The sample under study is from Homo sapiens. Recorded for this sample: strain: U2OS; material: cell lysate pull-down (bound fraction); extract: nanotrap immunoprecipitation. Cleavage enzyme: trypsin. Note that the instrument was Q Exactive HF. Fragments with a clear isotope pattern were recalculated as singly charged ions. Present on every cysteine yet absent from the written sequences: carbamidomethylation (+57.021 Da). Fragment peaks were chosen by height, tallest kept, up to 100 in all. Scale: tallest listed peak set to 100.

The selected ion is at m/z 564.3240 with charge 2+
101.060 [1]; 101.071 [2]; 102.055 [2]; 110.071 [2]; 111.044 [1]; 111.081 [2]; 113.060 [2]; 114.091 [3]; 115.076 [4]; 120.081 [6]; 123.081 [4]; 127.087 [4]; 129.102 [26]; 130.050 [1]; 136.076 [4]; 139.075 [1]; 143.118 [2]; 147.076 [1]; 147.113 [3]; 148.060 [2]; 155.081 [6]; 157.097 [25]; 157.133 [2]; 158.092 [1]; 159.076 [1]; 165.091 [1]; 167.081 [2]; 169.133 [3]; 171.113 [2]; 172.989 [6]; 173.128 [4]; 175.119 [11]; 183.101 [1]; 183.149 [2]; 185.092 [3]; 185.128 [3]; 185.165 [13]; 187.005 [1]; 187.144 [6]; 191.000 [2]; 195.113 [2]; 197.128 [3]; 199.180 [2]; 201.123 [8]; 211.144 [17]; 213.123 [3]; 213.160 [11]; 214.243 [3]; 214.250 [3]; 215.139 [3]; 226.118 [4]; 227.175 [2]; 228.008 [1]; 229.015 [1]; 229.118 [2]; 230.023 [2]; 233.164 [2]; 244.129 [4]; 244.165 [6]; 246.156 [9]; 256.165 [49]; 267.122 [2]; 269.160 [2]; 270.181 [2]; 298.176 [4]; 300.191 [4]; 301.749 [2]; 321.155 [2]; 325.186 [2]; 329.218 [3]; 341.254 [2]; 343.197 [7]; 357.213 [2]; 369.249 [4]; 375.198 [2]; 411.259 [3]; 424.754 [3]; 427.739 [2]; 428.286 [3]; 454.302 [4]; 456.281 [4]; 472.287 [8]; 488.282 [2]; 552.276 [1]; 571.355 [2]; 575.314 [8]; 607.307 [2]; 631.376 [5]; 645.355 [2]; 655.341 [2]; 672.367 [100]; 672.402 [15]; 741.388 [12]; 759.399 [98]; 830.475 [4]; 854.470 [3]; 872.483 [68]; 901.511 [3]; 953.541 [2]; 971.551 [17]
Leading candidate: GVVLSPSLEAR (99%)
Elemental formula: C49H86N14O16; Calculated monoisotopic mass: 1126.6346 Da; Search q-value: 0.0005; Precursor neutral mass: 1126.633 Da; Termini: one end was not made by the enzyme
Ions assigned:
imm. E: 102.06
a2: 129.10
b2: 157.10
y1-NH3: 158.09
internal SP-H2O: 167.08
internal LS-CO: 173.13
y1: 175.12
internal SP: 185.09
internal VL-CO: 185.17
internal LS: 201.12
internal VL: 213.16
y2: 246.16
b3: 256.17
internal LSP: 298.18
internal VLS: 300.19
a4: 341.25
b4: 369.25
y3: 375.20
y8-H2O++: 427.74
a5: 428.29
b5: 456.28
y4: 488.28
y5: 575.31
y6-NH3: 655.34
y6: 672.37
y7-H2O: 741.39
y7: 759.40
y8-H2O: 854.47
y8: 872.48
y9: 971.55